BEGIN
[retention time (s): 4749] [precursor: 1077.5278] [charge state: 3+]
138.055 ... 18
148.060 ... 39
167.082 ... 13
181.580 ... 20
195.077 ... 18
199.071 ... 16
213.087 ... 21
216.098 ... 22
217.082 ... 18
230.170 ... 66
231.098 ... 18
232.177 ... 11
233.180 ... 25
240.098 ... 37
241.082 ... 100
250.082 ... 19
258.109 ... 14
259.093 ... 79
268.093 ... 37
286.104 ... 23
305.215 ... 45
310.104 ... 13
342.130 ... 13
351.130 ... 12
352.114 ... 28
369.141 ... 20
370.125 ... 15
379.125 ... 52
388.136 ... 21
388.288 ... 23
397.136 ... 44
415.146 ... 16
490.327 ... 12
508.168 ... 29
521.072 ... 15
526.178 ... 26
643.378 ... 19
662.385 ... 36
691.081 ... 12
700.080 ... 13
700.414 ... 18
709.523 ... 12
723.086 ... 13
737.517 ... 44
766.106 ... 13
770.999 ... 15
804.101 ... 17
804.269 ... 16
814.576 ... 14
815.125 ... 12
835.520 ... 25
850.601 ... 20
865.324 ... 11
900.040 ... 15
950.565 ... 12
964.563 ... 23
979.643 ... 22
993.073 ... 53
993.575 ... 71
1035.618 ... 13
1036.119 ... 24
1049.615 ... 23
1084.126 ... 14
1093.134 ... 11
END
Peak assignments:
b1 +[+304.2071]-K[+304.2071] 737.517
b2 +L 850.601
b3 +E 979.643
b3++ 490.327
a1 709.523
intact tag 305.215
Top hit: [+304.2071]-K[+304.2071]LET[+79.9663]DIS[+79.9663]QIQGEM[+15.9949]EDIIQEAR
Chance of being right: 0.40
Other possibilities: [+304.2071]-K[+304.2071]LEK[+304.2071]EEEEGISQES[+79.9663]SEEEQ via the M+1 peak, 0.25; anything else, 0.35
More than one sequence is compatible with the scan.
Measured neutral mass: 3229.562 Da

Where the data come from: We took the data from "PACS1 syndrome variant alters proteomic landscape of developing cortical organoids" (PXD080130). The origin of the sample is Homo sapiens. Experimental condition: material: cortical organoids. Proteolysis: trypsin. Measured on Orbitrap Fusion Lumos (HCD).